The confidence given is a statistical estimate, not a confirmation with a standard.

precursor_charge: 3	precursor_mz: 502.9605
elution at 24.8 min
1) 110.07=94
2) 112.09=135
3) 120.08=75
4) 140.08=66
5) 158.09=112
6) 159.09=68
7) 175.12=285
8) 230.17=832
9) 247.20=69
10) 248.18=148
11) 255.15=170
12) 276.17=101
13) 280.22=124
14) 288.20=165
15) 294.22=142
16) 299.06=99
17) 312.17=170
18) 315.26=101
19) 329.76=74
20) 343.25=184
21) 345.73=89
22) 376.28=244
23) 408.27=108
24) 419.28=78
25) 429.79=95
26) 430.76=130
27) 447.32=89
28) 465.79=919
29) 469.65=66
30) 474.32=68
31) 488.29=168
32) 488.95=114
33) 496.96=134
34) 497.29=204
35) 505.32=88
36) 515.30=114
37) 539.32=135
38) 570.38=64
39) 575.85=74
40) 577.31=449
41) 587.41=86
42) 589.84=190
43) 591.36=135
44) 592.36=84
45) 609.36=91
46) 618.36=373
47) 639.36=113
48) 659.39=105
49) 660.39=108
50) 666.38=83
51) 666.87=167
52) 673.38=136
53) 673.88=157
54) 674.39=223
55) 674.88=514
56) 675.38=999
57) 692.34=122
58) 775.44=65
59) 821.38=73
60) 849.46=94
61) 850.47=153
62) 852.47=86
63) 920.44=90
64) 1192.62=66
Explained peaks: y1 +R 175.12; y5 577.31; y6 +D 692.34; y7 +E 821.38; y8 +V 920.44; b1^2+ +[+229.1629]-K[+229.1629] 294.22; b3^2+ +VE 408.27; b4^2+ +D 465.79; b5^2+ +F 539.32; b6^2+ +T 589.84; b7^2+ +G 618.36; b8^2+ +P 666.87; y1-NH3 158.09; y2-NH3 255.15; y3-NH3 312.17; b7-H2O^2+ 609.36; precursor-H2O^3+ 496.96; imm R-NH3 112.09; imm F 120.08; cleaved tag 230.17; precursor-H2O^3+ isotope 497.29
Plausible peptides:
#1 [+229.1629]-K[+229.1629]VEDFTGPR (prob. 99%)
Modifications: a TMT 6/10/11-plex tag on the N-terminus and a TMT 6/10/11-plex tag on K1 | Share of listed intensity explained: 45% | Taxon: Mus musculus | Observed mass: 1505.860 Da

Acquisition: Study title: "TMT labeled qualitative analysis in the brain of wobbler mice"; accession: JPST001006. The sample was sourced from Mus musculus. The study compares brain proteomes of wobbler mice, a model of amyotrophic lateral sclerosis (ALS), with wild-type littermates. Samples were TMT-labelled, pooled and fractionated at high pH; each run is one fraction of the pooled mixture. The sample: material: brain; tmt mix: wobbler and wild type; fraction: 12. For digestion, trypsin was used. The instrument used was Q Exactive.